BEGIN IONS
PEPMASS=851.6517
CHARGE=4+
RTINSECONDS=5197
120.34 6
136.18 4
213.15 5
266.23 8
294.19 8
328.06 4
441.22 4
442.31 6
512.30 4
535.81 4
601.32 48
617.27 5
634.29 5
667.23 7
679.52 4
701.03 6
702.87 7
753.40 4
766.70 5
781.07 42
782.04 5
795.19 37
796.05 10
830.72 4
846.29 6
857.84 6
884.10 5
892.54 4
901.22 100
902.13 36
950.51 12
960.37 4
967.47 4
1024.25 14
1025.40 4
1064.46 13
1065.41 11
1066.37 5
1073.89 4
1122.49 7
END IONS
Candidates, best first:
1. AQDPDDVYC(cam)PPVFVPDGGAAVQAFAGAAGDNRR, 90%
Precursor error: +2.6 ppm
Share of listed intensity explained: 62%
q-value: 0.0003
Peaks accounted for:
y5 617.27
y16++ 766.70
y17++ 795.19
y19++ 901.22
y19+++ 601.32
y20++ 950.51
y21++ 1024.25
y22++ 1073.89
y24+++ 781.07
b9 1064.46
imm. Y 136.18
b9 13C 1065.41

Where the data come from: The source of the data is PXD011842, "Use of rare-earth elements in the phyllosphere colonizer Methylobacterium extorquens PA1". The sample under study is from Methylorubrum extorquens PA1. Digestion protease: trypsin. The peptide ions were fragmented by HCD; the mass spectrometer was Orbitrap Fusion. Fragment tolerance: 0.5 m/z.